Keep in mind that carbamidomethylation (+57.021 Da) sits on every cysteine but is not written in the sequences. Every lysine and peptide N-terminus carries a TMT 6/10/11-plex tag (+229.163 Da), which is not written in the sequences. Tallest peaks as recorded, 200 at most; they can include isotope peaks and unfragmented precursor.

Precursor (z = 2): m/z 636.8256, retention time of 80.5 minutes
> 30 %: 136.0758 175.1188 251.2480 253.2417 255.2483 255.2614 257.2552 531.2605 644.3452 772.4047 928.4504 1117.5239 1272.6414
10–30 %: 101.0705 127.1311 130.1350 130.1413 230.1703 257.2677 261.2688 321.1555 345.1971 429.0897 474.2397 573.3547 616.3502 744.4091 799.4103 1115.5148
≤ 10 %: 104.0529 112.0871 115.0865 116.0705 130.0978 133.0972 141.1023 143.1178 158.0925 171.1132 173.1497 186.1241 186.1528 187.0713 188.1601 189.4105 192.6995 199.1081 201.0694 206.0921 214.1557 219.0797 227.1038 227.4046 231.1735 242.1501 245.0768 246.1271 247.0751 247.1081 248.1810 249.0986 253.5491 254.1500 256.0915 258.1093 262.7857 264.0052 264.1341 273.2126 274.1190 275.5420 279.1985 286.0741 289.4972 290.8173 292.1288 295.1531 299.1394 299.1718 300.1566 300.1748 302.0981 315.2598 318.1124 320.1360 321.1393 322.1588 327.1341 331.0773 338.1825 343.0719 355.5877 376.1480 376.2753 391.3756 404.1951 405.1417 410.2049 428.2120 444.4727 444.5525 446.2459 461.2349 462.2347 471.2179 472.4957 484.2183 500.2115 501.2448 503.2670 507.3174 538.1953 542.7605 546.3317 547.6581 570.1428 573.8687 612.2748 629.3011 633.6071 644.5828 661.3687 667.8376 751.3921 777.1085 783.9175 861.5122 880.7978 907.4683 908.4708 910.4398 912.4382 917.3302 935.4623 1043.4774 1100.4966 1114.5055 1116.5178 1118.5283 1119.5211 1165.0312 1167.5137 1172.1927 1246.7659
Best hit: DEGLQYYR
Match confidence: near certain
Elemental formula: C54[13C]4H86N13[15N]O18 | Mass error: +1.4 ppm | Bonds covered: 7 of 7 | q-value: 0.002 | Neutral mass: 1271.637 Da | Order taken from the database: none
Peak assignments: 101.0705 (Q immonium); 112.0871 (R-NH3 immonium); 127.1311 (reporter); 130.1350 (reporter); 130.1413 (reporter); 136.0758 (Y immonium); 158.0925 (y1-NH3); 175.1188 (y1); 230.1703 (whole tag); 231.1735 (whole tag+i); 299.1718 (int GLQ); 300.1566 (int EGL); 300.1748 (int GLQ+i); 321.1555 (y2-NH3); 322.1588 (y2-NH3+i); 338.1825 (y2); 345.1971 (b1); 428.2120 (int EGLQ); 446.2459 (a2); 462.2347 (int GLQY); 474.2397 (b2); 484.2183 (y3-NH3); 501.2448 (y3); 503.2670 (a3); 531.2605 (b3); 612.2748 (y4-NH3); 616.3502 (a4); 629.3011 (y4); 644.3452 (b4); 744.4091 (a5); 772.4047 (b5); 799.4103 (y6); 907.4683 (a6); 908.4708 (a6+i); 910.4398 (y7-H2O); 928.4504 (y7); 935.4623 (b6); 1272.6414 (precursor)

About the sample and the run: The sample analysed here came from Cyprinodon variegatus. Sample conditions: run type: fraction series; material: liver; sex: male; TMT mix: 5 ethinyl estradiol 100 ng/L pools and 5 solvent control (DMSO) pools; time: 7 days exposure. The digest was prepared with trypsin. Mass spectrometer: LTQ Orbitrap Elite.